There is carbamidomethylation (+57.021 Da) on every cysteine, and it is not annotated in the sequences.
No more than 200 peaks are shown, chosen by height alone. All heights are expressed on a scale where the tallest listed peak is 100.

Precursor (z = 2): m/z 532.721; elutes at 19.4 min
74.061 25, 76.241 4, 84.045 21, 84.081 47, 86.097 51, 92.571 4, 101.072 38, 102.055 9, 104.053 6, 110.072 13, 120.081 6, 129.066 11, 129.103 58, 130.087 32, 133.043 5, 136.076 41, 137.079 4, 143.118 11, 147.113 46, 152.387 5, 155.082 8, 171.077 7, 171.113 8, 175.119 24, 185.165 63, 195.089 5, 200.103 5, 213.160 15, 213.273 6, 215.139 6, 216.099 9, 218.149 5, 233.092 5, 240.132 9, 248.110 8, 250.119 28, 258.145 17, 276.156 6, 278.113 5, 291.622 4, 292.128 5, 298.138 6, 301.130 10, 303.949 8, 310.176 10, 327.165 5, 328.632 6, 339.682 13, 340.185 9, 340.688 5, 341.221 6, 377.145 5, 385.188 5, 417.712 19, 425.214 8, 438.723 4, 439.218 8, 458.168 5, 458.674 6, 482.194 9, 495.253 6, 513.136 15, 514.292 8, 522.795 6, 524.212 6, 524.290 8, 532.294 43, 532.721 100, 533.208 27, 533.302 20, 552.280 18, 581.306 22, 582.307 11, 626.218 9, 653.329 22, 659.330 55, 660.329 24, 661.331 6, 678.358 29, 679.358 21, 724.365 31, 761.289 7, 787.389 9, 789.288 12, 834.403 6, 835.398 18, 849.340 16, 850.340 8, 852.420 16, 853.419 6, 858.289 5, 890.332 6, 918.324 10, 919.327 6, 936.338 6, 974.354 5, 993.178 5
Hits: {"TNCDLYEK plus a sodium ion in place of a proton (+21.982 Da), site not determined": "probable, 90%"}
Annotation:
ion	m/z
a1+	74.061
immonium E-H2O	84.045
immonium K-NH3	84.081
immonium L/I	86.097
immonium E	102.055
y1-H2O+	129.103
y1-NH3+	130.087
immonium C(cam)	133.043
immonium Y	136.076
immonium Y M+1	137.079
y1+	147.113
b2+	216.099
y2-H2O+	258.145
y2+	276.156
y3+	439.218
y7++	482.194
b4+	513.136
precursor-NH3++	524.212
precursor++	532.721
b5+	626.218
a6+	761.289
b6+	789.288
y6+	849.340
y6+ M+1	850.340
a7+	890.332
b7+	918.324
b7+ M+1	919.327

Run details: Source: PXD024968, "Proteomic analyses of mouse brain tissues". The sample originates from Mus musculus. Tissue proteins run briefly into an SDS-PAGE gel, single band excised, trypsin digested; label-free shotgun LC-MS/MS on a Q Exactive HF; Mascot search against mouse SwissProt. Digest: trypsin. Fragmentation by HCD; spectra measured on Q Exactive HF.